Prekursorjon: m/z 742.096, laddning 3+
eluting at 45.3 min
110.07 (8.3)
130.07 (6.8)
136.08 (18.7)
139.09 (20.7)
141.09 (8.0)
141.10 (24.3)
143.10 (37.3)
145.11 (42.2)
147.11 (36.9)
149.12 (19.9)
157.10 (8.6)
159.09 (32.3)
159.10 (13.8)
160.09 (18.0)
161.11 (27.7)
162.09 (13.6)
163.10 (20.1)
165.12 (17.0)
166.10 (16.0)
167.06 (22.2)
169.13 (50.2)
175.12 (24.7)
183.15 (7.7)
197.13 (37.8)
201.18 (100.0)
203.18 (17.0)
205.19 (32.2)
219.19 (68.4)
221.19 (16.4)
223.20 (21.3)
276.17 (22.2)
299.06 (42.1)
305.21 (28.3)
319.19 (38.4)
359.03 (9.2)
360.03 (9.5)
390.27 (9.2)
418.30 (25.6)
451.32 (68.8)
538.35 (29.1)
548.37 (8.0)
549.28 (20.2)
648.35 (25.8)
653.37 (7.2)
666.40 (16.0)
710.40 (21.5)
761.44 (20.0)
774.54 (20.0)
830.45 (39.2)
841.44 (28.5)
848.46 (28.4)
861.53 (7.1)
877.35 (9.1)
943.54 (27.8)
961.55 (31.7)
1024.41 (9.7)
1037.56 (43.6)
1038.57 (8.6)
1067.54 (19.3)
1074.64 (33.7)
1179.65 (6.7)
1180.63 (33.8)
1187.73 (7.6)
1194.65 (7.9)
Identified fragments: y1 451.32 | y2 538.35 | y3 653.37 | y4 710.40 | y5 841.44 | y7 1037.56 | b2 549.28 | b3 648.35 | b4 761.44 | b5 848.46 | b6 961.55 | b7 1074.64 | b8 1187.73 | b5-18 830.45 | b6-18 943.54
Putative peptide: [iTRAQ8plex]-EDVLSLLLPVMGDSK[iTRAQ8plex]
Conf.: very high
Chemical formula: C85[13C]14H170N22[15N]2O30S; Calculated monoisotopic mass: 2223.2646 Da; Intensity explained: 28%; Backbone bonds with an ion: 12 of 14; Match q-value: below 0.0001; Precursor neutral mass: 2223.266 Da

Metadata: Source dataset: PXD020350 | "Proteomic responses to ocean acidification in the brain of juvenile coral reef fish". Source species: Acanthochromis polyacanthus. Sample details: material: whole brain; time: juvenile, 5 weeks old; extract: protein, tryptic peptides, SCX fractionated; mixed channels: control and elevated CO2 (short-term, long-term, inter-generational) for sensitive and tolerant parental phenotypes. Digested with trypsin. Acquired on Q Exactive HF.